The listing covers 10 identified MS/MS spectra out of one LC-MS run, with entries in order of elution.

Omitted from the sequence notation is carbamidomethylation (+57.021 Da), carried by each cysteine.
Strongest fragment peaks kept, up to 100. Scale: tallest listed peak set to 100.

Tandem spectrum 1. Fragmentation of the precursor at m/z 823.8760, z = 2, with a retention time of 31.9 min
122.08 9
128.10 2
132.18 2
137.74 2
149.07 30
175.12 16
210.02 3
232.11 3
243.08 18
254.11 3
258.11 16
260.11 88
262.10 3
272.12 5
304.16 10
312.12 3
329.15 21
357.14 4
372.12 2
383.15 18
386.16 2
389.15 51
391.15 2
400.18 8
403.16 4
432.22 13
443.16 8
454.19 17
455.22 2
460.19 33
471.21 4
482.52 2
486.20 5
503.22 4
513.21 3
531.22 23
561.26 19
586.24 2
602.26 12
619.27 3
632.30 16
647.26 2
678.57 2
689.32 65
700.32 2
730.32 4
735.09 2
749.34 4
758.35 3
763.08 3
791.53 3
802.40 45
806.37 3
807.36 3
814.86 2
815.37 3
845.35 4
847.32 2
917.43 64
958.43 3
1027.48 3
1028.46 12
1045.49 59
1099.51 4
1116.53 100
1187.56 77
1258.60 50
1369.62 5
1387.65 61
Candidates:
- MQEAAAQDLGAEQER, 99%
Formula: C65H107N21O27S | Calculated monoisotopic mass: 1645.7366 Da | Precursor mass error: +0.5 ppm | Bond coverage: 14 of 14 | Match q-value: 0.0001 | Measured neutral mass: 1645.737 Da | Order not shown by the fragments: none
Fragment matches:
| m/z | ion |
|---|---|
| 175.12 | y1 |
| 232.11 | a2 |
| 243.08 | b2-NH3 |
| 254.11 | int. EAA-H2O |
| 258.11 | int. QE |
| 260.11 | b2 |
| 272.12 | int. EAA |
| 304.16 | y2 |
| 329.15 | int. QEA |
| 372.12 | b3-NH3 |
| 389.15 | b3 |
| 400.18 | int. QEAA |
| 432.22 | y3 |
| 443.16 | b4-NH3 |
| 460.19 | b4 |
| 513.21 | b5-H2O |
| 531.22 | b5 |
| 561.26 | y4 |
| 602.26 | b6 |
| 632.30 | y5 |
| 689.32 | y6 |
| 730.32 | b7 |
| 749.34 | y14-H2O(2+) |
| 758.35 | y14(2+) |
| 802.40 | y7 |
| 814.86 | parent-H2O(2+) |
| 815.37 | parent-NH3(2+) |
| 845.35 | b8 |
| 917.43 | y8 |
| 958.43 | b9 |
| 1027.48 | y9-H2O |
| 1028.46 | y9-NH3 |
| 1045.49 | y9 |
| 1099.51 | y10-NH3 |
| 1116.53 | y10 |
| 1187.56 | y11 |
| 1258.60 | y12 |
| 1369.62 | y13-H2O |
| 1387.65 | y13 |

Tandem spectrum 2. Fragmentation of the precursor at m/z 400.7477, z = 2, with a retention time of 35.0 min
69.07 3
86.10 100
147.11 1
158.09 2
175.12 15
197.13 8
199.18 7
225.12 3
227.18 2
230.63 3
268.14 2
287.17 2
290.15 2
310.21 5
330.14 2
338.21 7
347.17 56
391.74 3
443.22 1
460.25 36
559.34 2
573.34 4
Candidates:
- QLGLIEK, 90%
Formula: C36H65N9O11 | Calculated monoisotopic mass: 799.4804 Da | Precursor mass error: +0.6 ppm | Bond coverage: 2 of 6 | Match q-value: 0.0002 | Measured neutral mass: 799.481 Da | Order not shown by the fragments: Q1-L2, G3-E6
Fragment matches:
| m/z | ion |
|---|---|
| 86.10 | imm(L/I) |
| 147.11 | y1 |
| 199.18 | int. LI-CO |
| 225.12 | b2-NH3 |
| 227.18 | int. LI |
| 391.74 | parent-H2O(2+) |
| 559.34 | y5 |

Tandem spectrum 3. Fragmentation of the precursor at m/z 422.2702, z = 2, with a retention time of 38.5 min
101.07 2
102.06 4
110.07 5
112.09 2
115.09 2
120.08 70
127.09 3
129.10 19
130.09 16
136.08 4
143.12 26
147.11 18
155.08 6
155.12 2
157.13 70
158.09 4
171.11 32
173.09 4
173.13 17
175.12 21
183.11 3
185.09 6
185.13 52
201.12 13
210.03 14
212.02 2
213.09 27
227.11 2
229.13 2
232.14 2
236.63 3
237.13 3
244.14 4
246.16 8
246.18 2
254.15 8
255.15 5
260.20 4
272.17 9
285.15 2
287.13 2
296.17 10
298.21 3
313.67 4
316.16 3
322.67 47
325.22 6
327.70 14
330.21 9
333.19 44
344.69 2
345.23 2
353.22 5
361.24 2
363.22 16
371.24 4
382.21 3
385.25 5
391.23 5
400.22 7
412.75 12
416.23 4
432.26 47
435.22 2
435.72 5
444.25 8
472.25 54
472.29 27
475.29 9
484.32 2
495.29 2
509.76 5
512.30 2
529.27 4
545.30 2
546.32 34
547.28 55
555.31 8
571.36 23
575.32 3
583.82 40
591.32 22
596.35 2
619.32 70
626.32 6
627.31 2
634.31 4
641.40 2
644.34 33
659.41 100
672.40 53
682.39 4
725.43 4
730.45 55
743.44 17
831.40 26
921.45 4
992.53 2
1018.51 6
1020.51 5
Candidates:
- LALANTLK, 99%
Formula: C38H70N10O11 | Calculated monoisotopic mass: 842.5226 Da | Precursor mass error: +3.9 ppm | Bond coverage: 7 of 7 | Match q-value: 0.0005 | Measured neutral mass: 842.526 Da | Order not shown by the fragments: none
Fragment matches:
| m/z | ion |
|---|---|
| 129.10 | y1-H2O |
| 130.09 | y1-NH3 |
| 147.11 | y1 |
| 157.13 | a2 |
| 185.13 | b2 |
| 260.20 | y2 |
| 287.13 | int. ANT |
| 298.21 | b3 |
| 330.21 | y6(2+) |
| 361.24 | y3 |
| 400.22 | int. LANT |
| 475.29 | y4 |
| 546.32 | y5 |
| 641.40 | y6-H2O |
| 659.41 | y6 |
| 730.45 | y7 |

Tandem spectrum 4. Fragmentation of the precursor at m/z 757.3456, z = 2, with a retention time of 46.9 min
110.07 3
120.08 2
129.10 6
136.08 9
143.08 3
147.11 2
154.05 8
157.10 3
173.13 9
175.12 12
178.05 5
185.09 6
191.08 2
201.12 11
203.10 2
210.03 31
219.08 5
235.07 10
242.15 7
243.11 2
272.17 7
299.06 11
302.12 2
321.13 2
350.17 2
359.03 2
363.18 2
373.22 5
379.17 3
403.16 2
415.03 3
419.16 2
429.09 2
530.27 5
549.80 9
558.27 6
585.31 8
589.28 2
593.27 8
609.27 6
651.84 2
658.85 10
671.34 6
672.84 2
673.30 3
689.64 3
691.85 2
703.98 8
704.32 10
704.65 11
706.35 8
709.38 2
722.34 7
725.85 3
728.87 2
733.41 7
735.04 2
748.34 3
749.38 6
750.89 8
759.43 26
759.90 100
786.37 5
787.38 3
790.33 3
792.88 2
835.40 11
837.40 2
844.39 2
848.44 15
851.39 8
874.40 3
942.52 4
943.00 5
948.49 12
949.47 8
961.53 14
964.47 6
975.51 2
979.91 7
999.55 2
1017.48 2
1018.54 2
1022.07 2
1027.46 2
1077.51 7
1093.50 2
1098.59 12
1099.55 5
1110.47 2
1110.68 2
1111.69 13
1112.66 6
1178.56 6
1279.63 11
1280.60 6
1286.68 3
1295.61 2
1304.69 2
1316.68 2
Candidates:
- SM[Oxidation]TTELEITEGMR, 90%
Formula: C60H104N16O25S2 | Calculated monoisotopic mass: 1512.6800 Da | Precursor mass error: -2.2 ppm | Bond coverage: 9 of 12 | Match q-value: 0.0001 | Measured neutral mass: 1512.677 Da | Order not shown by the fragments: S1-M2, T9-E10, G11-M12
Fragment matches:
| m/z | ion |
|---|---|
| 175.12 | y1 |
| 235.07 | b2 |
| 363.18 | y3 |
| 419.16 | b4-H2O |
| 593.27 | y5 |
| 706.35 | y6 |
| 748.34 | parent-H2O(2+) |
| 790.33 | b7-H2O |
| 835.40 | y7 |
| 948.49 | y8 |
| 1077.51 | y9 |
| 1178.56 | y10 |
| 1279.63 | y11 |

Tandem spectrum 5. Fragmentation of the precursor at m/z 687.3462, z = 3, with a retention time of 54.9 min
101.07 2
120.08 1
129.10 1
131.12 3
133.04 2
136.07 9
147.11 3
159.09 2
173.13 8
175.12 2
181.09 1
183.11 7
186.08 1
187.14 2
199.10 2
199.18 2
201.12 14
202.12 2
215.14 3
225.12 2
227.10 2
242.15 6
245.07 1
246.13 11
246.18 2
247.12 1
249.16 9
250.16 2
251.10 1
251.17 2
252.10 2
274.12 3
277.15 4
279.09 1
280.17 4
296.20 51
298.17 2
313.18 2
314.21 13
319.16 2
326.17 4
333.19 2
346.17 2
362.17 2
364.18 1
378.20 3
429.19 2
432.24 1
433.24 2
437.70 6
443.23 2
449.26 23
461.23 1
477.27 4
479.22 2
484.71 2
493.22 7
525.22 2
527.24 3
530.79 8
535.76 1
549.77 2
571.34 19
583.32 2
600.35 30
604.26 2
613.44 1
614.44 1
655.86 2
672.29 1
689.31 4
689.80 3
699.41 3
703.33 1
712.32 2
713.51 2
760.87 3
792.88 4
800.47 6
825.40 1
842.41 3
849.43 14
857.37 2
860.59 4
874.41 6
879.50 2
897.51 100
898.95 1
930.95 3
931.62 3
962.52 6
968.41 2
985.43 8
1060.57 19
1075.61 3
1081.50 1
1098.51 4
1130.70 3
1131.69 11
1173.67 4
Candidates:
- CLGGHFQGQLIYDPEVVK, 99%
Formula: C93H142N24O27S | Calculated monoisotopic mass: 2059.0197 Da | Precursor mass error: -1.4 ppm | Bond coverage: 10 of 17 | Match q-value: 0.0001 | Measured neutral mass: 2059.017 Da | Order not shown by the fragments: C1-L2, G3-H5, Q7-G8, Y12-D13, P14-E15, V17-K18
Fragment matches:
| m/z | ion |
|---|---|
| 120.08 | imm(F) |
| 136.07 | imm(Y) |
| 173.13 | y3(2+) |
| 246.13 | a2 |
| 246.18 | y2 |
| 274.12 | b2 |
| 429.19 | b8(2+) |
| 484.71 | b9-NH3(2+) |
| 493.22 | b9(2+) |
| 525.22 | b5 |
| 549.77 | b10(2+) |
| 571.34 | y5 |
| 672.29 | b6 |
| 849.43 | y7 |
| 857.37 | b8 |
| 962.52 | y8 |
| 968.41 | b9-NH3 |
| 985.43 | b9 |
| 1075.61 | y9 |
| 1081.50 | b10-NH3 |
| 1098.51 | b10 |
Probable second peptide in the scan: VTIYPTVPGIGTR, 2+, precursor 687.39. Ions: b2 201.12, b3 314.21, y3 333.19, b4 477.27, y6 600.35, y7 699.41, y9 897.51, y10 1060.57, y11 1173.67

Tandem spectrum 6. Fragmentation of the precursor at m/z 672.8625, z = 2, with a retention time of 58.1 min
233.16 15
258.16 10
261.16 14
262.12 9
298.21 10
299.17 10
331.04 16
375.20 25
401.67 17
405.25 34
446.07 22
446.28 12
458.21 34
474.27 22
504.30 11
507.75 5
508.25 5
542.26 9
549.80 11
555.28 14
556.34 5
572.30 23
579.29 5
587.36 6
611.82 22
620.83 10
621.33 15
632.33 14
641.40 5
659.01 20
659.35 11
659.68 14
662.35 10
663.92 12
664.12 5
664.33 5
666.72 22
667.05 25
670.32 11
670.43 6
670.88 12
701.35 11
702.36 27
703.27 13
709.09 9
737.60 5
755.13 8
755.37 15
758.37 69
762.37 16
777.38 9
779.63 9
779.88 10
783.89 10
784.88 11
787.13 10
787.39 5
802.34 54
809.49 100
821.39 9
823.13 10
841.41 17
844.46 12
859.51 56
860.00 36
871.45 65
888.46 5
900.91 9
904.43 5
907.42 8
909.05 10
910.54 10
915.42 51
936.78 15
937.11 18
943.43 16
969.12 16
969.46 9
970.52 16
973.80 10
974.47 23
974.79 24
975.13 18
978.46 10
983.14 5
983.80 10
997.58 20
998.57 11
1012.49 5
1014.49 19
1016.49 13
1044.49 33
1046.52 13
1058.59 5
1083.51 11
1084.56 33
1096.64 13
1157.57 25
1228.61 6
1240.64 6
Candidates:
- IFNVLGEPVDNK, 99%
Formula: C61H97N15O19 | Calculated monoisotopic mass: 1343.7085 Da | Precursor mass error: +1.4 ppm | Bond coverage: 7 of 11 | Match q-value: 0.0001 | Measured neutral mass: 1343.710 Da | Order not shown by the fragments: I1-F2, P8-D10, N11-K12
Fragment matches:
| m/z | ion |
|---|---|
| 233.16 | a2 |
| 261.16 | b2 |
| 375.20 | b3 |
| 446.28 | a4 |
| 474.27 | b4 |
| 555.28 | y5-NH3 |
| 572.30 | y5 |
| 587.36 | b5 |
| 701.35 | y6 |
| 758.37 | y7 |
| 871.45 | y8 |
| 970.52 | y9 |
| 1084.56 | b10 |

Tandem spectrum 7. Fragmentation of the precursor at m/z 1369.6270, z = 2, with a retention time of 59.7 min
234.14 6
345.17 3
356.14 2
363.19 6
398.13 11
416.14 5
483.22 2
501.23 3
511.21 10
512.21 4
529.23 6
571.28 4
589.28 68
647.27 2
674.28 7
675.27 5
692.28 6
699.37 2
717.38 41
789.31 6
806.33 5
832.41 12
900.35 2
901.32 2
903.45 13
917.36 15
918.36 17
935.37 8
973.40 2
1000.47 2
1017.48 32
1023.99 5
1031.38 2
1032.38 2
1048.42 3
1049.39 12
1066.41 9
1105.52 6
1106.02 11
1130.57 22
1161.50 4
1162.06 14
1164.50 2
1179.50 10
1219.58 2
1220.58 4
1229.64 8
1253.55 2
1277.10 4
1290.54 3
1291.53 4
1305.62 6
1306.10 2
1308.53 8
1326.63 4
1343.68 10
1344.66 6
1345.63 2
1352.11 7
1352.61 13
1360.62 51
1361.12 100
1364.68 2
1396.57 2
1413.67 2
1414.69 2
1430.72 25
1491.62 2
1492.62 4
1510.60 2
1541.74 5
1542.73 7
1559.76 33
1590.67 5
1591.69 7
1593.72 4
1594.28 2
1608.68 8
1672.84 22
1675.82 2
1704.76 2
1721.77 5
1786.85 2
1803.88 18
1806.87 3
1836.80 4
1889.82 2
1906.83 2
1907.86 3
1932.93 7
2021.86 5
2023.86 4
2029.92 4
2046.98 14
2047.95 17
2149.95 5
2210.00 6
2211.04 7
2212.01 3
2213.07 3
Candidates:
- EGNDLYNEMIESNVINADKPEESK, 99%
Formula: C114H180N30O46S | Calculated monoisotopic mass: 2737.2389 Da | Precursor mass error: +0.2 ppm | Bond coverage: 19 of 23 | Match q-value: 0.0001 | Measured neutral mass: 2737.239 Da | Order not shown by the fragments: E1-N3, P20-E21, S23-K24
Fragment matches:
| m/z | ion |
|---|---|
| 234.14 | y2 |
| 345.17 | y3-H2O |
| 356.14 | int. PEE |
| 363.19 | y3 |
| 398.13 | b4-H2O |
| 416.14 | b4 |
| 501.23 | a5 |
| 511.21 | b5-H2O |
| 529.23 | b5 |
| 571.28 | y5-H2O |
| 589.28 | y5 |
| 674.28 | b6-H2O |
| 692.28 | b6 |
| 699.37 | y6-H2O |
| 717.38 | y6 |
| 789.31 | b7-NH3 |
| 806.33 | b7 |
| 832.41 | y7 |
| 903.45 | y8 |
| 917.36 | b8-H2O |
| 935.37 | b8 |
| 1000.47 | y9-NH3 |
| 1017.48 | y9 |
| 1023.99 | y18(2+) |
| 1049.39 | b9-NH3 |
| 1066.41 | b9 |
| 1105.52 | y19(2+) |
| 1106.02 | y19(2+)+i |
| 1130.57 | y10 |
| 1162.06 | y20(2+) |
| 1179.50 | b10 |
| 1219.58 | y21(2+) |
| 1229.64 | y11 |
| 1290.54 | b11-H2O |
| 1308.53 | b11 |
| 1343.68 | y12 |
| 1360.62 | parent-H2O(2+) |
| 1361.12 | parent-NH3(2+) |
| 1430.72 | y13 |
| 1541.74 | y14-H2O |
| 1542.73 | y14-NH3 |
| 1559.76 | y14 |
| 1590.67 | b14-H2O |
| 1591.69 | b14-H2O+i |
| 1608.68 | b14 |
| 1672.84 | y15 |
| 1704.76 | b15-NH3 |
| 1721.77 | b15 |
| 1786.85 | y16-NH3 |
| 1803.88 | y16 |
| 1889.82 | b17-NH3 |
| 1932.93 | y17 |
| 2021.86 | b18 |
| 2029.92 | y18-NH3 |
| 2046.98 | y18 |

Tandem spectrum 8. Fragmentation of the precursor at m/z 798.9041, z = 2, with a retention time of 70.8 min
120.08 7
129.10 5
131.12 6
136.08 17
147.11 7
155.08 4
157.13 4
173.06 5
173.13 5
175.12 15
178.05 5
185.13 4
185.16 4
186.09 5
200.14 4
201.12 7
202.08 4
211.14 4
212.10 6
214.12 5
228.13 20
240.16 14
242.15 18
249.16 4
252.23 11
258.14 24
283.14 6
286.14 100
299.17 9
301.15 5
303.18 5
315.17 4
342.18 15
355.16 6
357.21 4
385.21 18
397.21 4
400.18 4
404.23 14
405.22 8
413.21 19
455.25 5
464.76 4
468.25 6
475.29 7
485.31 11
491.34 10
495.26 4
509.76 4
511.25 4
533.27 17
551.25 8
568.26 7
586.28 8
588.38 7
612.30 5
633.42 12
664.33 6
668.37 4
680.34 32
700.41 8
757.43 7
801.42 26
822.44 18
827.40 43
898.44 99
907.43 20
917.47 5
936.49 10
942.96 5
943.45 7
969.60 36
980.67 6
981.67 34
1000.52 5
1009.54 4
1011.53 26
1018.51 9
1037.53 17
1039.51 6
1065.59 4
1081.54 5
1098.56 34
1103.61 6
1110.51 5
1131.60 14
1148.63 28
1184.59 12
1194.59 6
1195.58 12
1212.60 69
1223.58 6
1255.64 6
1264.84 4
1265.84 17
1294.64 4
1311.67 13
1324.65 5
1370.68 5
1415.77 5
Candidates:
- DGLVNSIAFFETQR, 99%
Formula: C71H109N19O23 | Calculated monoisotopic mass: 1595.7944 Da | Precursor mass error: -0.5 ppm | Bond coverage: 12 of 13 | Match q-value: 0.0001 | Measured neutral mass: 1595.794 Da | Order not shown by the fragments: D1-G2
Fragment matches:
| m/z | ion |
|---|---|
| 120.08 | imm(F) |
| 157.13 | int. IA-CO |
| 173.06 | b2 |
| 173.13 | int. SI-CO |
| 175.12 | y1 |
| 185.13 | int. IA |
| 201.12 | int. SI |
| 202.08 | int. NS |
| 214.12 | int. VN |
| 258.14 | a3 |
| 283.14 | int. VNS-H2O |
| 286.14 | b3 |
| 301.15 | int. VNS |
| 303.18 | y2 |
| 315.17 | int. NSI |
| 357.21 | a4 |
| 385.21 | b4 |
| 404.23 | y3 |
| 533.27 | y4 |
| 586.28 | b6 |
| 680.34 | y5 |
| 827.40 | y6 |
| 898.44 | y7 |
| 917.47 | b9 |
| 1011.53 | y8 |
| 1098.56 | y9 |
| 1194.59 | y10-H2O |
| 1195.58 | y10-NH3 |
| 1212.60 | y10 |
| 1294.64 | b12 |
| 1311.67 | y11 |

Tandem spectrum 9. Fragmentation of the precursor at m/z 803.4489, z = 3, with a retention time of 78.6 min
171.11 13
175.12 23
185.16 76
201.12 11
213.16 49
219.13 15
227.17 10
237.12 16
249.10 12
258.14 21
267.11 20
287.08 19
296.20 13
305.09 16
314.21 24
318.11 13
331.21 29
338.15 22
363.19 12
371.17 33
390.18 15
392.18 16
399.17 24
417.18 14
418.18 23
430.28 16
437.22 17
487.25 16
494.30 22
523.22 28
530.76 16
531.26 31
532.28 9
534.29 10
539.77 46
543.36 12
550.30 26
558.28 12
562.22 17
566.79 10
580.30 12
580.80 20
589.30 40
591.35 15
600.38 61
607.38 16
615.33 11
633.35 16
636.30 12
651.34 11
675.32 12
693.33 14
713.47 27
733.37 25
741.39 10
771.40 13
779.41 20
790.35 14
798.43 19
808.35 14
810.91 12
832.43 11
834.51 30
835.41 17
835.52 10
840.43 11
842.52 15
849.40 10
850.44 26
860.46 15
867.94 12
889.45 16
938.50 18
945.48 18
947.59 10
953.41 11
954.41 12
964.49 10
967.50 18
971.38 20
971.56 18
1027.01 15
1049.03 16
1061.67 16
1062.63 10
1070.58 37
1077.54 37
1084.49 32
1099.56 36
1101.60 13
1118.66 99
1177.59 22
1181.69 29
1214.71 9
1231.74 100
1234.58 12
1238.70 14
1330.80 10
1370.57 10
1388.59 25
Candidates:
- EHAVLTQANNVLGNLNLLYALK, 99%
Formula: C108H178N30O32 | Calculated monoisotopic mass: 2407.3223 Da | Precursor mass error: +1.0 ppm | Bond coverage: 15 of 21 | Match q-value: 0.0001 | Measured neutral mass: 2407.325 Da | Order not shown by the fragments: E1-H2, G13-N14, N16-L17, Y19-K22
Fragment matches:
| m/z | ion |
|---|---|
| 249.10 | b2-H2O |
| 267.11 | b2 |
| 314.21 | y3-NH3 |
| 338.15 | b3 |
| 437.22 | b4 |
| 494.30 | y4 |
| 530.76 | b10-H2O(2+) |
| 531.26 | b10-NH3(2+) |
| 539.77 | b10(2+) |
| 550.30 | b5 |
| 580.30 | b11-H2O(2+) |
| 580.80 | b11-NH3(2+) |
| 589.30 | b11(2+) |
| 607.38 | y5 |
| 633.35 | b6-H2O |
| 651.34 | b6 |
| 779.41 | b7 |
| 832.43 | b8-H2O |
| 834.51 | y7 |
| 850.44 | b8 |
| 947.59 | y8 |
| 964.49 | b9 |
| 1118.66 | y10 |
| 1177.59 | b11 |
| 1214.71 | y11-NH3 |
| 1231.74 | y11 |
| 1330.80 | y12 |
Probable second peptide in the scan: EMGVYLDYICSGLS, 2+, precursor 803.86. Ions: y2 219.13, b3 318.11, y4 363.19, b4 417.18, y5 523.22, y6 636.30, b6 693.33, b12 1388.59

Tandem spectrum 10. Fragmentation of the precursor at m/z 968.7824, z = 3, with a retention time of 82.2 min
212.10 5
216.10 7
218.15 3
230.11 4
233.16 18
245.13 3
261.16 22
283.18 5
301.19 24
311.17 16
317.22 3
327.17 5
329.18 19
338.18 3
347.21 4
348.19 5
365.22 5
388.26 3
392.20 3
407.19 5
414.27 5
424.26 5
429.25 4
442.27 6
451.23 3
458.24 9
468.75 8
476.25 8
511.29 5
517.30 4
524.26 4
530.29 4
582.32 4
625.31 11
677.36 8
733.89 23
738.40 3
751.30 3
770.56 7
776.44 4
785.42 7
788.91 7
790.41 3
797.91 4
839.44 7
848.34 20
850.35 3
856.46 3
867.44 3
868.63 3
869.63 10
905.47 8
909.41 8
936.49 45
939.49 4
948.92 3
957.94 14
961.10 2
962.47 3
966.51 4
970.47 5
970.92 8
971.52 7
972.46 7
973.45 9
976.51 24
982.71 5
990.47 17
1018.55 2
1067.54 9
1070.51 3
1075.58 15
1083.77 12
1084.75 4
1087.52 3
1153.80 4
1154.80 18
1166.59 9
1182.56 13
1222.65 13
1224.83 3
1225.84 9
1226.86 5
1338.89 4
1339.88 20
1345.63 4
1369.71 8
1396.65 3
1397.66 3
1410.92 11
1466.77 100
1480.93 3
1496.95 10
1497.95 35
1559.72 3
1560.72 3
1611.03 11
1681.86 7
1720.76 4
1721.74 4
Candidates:
- GAPTPFGNFTPPPDYYDMPTITWYR, 98%
Formula: C138H186N30O38S | Calculated monoisotopic mass: 2903.3265 Da | Precursor mass error: -0.4 ppm | Bond coverage: 14 of 24 | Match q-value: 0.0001 | Measured neutral mass: 2903.325 Da | Order not shown by the fragments: G1-T4, P5-T10, P13-D14, Y24-R25
Fragment matches:
| m/z | ion |
|---|---|
| 327.17 | b4 |
| 338.18 | y2 |
| 407.19 | int. PPPD |
| 468.75 | y7(2+) |
| 524.26 | y3 |
| 625.31 | y4 |
| 738.40 | y5 |
| 839.44 | y6 |
| 909.41 | y14(2+) |
| 936.49 | y7 |
| 948.92 | y15-H2O(2+) |
| 957.94 | y15(2+) |
| 962.47 | a10 |
| 972.46 | b10-H2O |
| 973.45 | b10-NH3 |
| 990.47 | b10 |
| 1067.54 | y8 |
| 1070.51 | b11-NH3 |
| 1087.52 | b11 |
| 1182.56 | y9 |
| 1345.63 | y10 |
| 1396.65 | b14 |
| 1397.66 | b14+i |
| 1559.72 | b15 |
| 1560.72 | b15+i |
| 1720.76 | y13 |

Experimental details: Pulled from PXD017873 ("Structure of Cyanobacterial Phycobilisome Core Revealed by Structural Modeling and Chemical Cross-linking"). Derived from Synechocystis sp. PCC 6803 substr. GT-S. The study aims to model the structure of the cyanobacterial phycobilisome core and its coupling to the photosystems. Isolated phycobilisome core preparations were cross-linked with an isotope-coded cross-linker, and the cross-links were identified by mass spectrometry. The cross-link restraints were combined with homology modeling. Recorded for this sample: treatment: BS3 chemical cross-linking. Digestion of the proteins employed trypsin. MS used: Q Exactive HF.